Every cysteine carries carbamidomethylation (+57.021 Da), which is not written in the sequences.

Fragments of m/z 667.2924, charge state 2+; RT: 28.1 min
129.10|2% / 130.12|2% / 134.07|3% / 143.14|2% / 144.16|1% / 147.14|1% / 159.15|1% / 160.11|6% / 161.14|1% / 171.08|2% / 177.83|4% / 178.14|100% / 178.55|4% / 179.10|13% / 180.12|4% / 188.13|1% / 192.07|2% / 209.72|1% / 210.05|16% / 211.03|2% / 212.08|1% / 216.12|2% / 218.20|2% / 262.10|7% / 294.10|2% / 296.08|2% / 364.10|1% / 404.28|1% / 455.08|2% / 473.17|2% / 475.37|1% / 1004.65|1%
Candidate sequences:
- NTNGNNDEAWAK (fairly high, 90%)
Mods: none
Precursor mass error: +0.6 ppm
Labelled peaks: no assignments

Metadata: The protein sample was treated with trypsin for digestion. MS2 fragmentation method: HCD. The fragment scans are low resolution (about ±0.5 m/z).